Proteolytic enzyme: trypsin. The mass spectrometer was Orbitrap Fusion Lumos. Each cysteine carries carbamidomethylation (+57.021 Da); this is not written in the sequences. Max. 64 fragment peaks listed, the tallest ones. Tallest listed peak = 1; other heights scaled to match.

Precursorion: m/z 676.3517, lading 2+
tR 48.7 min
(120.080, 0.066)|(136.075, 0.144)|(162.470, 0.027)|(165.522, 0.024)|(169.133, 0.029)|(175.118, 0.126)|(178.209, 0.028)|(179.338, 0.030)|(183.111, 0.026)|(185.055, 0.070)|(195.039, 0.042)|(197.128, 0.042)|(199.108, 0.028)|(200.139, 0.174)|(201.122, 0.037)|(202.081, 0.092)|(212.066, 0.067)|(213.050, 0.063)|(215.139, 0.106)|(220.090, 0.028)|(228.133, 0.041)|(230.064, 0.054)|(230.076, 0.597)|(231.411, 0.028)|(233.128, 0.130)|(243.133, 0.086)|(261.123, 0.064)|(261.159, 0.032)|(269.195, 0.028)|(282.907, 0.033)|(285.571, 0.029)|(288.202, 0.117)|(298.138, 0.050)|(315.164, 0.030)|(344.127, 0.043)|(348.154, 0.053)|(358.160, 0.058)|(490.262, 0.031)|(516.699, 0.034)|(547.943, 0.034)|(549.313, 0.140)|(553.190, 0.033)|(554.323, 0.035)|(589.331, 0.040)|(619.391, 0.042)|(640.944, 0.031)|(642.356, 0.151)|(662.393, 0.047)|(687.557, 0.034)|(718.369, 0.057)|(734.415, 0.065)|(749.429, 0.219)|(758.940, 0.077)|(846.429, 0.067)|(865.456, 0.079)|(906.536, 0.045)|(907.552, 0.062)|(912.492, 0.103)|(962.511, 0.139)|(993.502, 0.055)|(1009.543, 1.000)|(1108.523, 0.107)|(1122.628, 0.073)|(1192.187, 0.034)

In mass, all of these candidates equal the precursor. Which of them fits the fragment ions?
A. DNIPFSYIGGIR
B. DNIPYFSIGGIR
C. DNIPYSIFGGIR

The peptide is DNIPYSIFGGIR (C).

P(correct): 99%
Fragment matches: [(120.080, "immonium F"), (136.075, "immonium Y"), (175.118, "y1"), (183.111, "internal SI-H2O"), (200.139, "internal NI-CO"), (201.122, "internal SI"), (202.081, "a2"), (212.066, "b2-H2O"), (213.050, "b2-NH3"), (228.133, "internal NI"), (230.076, "b2"), (233.128, "internal PY-CO"), (261.123, "internal PY"), (261.159, "internal IF"), (288.202, "y2"), (315.164, "a3"), (348.154, "internal PYS"), (549.313, "y5"), (662.393, "y6"), (749.429, "y7"), (912.492, "y8"), (1009.543, "y9"), (1122.628, "y10")]